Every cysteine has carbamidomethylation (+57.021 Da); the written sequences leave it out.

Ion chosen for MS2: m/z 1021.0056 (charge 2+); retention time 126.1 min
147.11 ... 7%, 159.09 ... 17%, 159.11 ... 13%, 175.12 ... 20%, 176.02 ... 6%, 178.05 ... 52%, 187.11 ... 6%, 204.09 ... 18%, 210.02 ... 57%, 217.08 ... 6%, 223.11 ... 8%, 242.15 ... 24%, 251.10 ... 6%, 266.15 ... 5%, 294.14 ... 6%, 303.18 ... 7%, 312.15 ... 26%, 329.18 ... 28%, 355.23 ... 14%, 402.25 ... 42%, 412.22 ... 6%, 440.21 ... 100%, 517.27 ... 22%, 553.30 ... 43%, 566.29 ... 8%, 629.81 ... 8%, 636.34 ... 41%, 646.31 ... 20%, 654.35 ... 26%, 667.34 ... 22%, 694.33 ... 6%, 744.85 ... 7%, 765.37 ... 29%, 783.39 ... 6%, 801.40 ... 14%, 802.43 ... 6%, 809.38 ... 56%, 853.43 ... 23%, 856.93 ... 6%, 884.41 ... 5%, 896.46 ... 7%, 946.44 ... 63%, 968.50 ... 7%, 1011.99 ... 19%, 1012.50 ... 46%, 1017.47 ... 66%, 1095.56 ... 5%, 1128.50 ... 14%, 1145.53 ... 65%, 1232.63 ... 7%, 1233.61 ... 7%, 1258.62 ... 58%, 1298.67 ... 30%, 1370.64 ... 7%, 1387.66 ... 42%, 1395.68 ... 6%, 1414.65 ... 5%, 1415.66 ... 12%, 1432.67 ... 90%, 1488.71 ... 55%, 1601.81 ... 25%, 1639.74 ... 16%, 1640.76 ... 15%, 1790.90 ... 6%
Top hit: (pyro)-QSLQLTELQAHYEDVQR (near certain)
Modified residues: cyclisation to pyroglutamate on the N-terminus | Formula: C88H137N25O31 | Calculated mass: 2039.9912 Da | Error: +2.7 ppm | Intensity explained: 71% | Bond coverage: 14 of 16 | Protein's organism: Drosophila melanogaster | Measured neutral mass: 2039.997 Da
Annotated peaks: 175.12 (y(1)) | 242.15 (internal LQ) | 294.14 (b(3)-H2O) | 303.18 (y(2)) | 312.15 (b(3)) | 329.18 (internal SLQ) | 355.23 (internal LQL) | 402.25 (y(3)) | 412.22 (a(4)) | 440.21 (b(4)) | 517.27 (y(4)) | 553.30 (b(5)) | 629.81 (y(10)++) | 636.34 (b(6)-H2O) | 646.31 (y(5)) | 654.35 (b(6)) | 694.33 (y(11)++) | 744.85 (y(12)++) | 765.37 (b(7)-H2O) | 783.39 (b(7)) | 801.40 (y(13)++) | 809.38 (y(6)) | 856.93 (y(14)-NH3++) | 896.46 (b(8)) | 946.44 (y(7)) | 1011.99 (precursor-H2O++) | 1012.50 (precursor-NH3++) | 1017.47 (y(8)) | 1095.56 (b(10)) | 1128.50 (y(9)-NH3) | 1145.53 (y(9)) | 1232.63 (b(11)) | 1258.62 (y(10)) | 1370.64 (y(11)-NH3) | 1387.66 (y(11)) | 1395.68 (b(12)) | 1488.71 (y(12)) | 1601.81 (y(13)) | 1639.74 (b(14))

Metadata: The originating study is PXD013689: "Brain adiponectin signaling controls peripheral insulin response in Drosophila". The material is from Drosophila melanogaster. Co-immunoprecipitation mass spectrometry was used to find endogenous interactors of the Drosophila adiponectin receptor (AdipoR). Myc-tagged AdipoR was pulled down with anti-Myc beads from larvae that express it ubiquitously. Wild-type larvae and larvae expressing an unrelated Myc-tagged seven-pass membrane protein (Smo-myc) served as negative controls, and co-expression with human adiponectin served as a positive control, each in triplicate. enzyme=trypsin. Instrument = Q Exactive.